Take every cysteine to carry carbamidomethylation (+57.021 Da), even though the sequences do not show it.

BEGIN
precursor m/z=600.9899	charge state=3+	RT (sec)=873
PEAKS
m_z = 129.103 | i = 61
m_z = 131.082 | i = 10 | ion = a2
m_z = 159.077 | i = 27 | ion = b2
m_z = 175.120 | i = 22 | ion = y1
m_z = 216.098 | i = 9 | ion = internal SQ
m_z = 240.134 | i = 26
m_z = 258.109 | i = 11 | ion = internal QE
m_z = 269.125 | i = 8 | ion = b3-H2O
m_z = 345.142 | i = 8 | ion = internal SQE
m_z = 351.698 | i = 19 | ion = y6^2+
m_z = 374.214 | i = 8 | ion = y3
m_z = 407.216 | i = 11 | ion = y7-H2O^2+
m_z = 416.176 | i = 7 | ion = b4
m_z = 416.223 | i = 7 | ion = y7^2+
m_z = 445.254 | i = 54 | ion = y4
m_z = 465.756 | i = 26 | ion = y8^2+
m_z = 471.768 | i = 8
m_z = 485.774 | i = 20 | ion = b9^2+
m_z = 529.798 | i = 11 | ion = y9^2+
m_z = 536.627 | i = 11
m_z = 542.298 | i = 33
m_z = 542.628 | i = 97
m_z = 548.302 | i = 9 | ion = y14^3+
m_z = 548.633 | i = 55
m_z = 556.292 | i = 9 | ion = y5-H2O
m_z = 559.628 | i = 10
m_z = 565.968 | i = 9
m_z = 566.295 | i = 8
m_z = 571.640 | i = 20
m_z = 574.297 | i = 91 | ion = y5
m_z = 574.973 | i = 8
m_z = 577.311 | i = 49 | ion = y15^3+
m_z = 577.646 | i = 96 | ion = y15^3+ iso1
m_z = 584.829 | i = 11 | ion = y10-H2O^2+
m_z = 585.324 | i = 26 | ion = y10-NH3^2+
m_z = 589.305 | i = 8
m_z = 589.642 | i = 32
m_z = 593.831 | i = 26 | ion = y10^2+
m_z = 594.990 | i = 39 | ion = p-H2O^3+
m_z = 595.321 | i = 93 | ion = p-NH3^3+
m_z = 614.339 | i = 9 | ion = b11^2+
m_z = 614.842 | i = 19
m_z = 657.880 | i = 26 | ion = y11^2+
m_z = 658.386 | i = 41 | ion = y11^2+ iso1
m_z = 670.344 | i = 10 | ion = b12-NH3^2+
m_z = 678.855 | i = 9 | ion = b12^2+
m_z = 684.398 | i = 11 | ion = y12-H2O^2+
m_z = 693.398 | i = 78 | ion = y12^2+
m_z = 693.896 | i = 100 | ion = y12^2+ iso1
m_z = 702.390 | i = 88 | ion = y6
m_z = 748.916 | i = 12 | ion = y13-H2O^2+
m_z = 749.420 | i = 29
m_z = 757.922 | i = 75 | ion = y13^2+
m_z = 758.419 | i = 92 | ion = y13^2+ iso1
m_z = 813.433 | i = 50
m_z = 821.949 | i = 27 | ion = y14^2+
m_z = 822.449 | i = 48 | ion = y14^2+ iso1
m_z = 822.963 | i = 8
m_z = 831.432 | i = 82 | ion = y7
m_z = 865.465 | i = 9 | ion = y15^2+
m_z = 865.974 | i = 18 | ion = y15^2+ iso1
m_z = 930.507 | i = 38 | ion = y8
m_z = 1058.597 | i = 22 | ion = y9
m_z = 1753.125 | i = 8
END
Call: ASQEAKQKVEKEAQAR
Est. probability: 99%
Mods: none | Calculated mass: 1799.9490 Da | Mass error: -0.6 ppm | Bonds covered: 14 of 15 | Protein: Plasmalemma vesicle-associated protein (PLVAP, Q9BX97) | Organism: Homo sapiens | Stretches of unproven order: Q14-A15

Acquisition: The material is from Homo sapiens. Protein digestion was performed with trypsin. Tandem mass spectra were obtained by HCD.